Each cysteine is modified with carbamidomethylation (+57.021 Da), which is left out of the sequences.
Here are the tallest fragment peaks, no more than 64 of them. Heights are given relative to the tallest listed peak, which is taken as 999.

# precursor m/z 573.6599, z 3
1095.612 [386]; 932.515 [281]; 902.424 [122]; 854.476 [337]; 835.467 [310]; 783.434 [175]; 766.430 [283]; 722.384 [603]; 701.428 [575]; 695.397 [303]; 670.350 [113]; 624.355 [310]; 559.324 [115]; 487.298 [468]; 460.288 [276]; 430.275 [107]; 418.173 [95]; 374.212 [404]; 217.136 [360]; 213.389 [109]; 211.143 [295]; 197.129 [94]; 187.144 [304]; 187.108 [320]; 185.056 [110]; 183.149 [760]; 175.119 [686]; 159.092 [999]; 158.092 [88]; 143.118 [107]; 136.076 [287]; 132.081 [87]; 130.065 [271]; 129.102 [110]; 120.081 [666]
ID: VDRDALLAVAAHIGAAR, probability 99%
Modified residues: none
Chemical formula: C74H127N25O22
Precursor mass error: -0.5 ppm
Intensity explained: 35%
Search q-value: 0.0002
Residues the ladder does not order: V1-L6, G14-A16
Assigned peaks:
158.09 y1-NH3
175.12 y1
187.11 a2
374.21 y4
487.30 y5
624.36 y6
670.35 b6
695.40 y7
766.43 y8
783.43 b7
854.48 b8
1095.61 b11
Probable second peptide in the scan: LTPLYELAAR (2+, m/z 573.83): y4 430.28, y6 722.38, y7 835.47, y8 932.52

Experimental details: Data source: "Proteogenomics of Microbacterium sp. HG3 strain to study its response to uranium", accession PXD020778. Taxon: Microbacterium sp. Recorded for this sample: strain: HG3. Enzyme: trypsin. Mass spectrometer used: Q Exactive HF.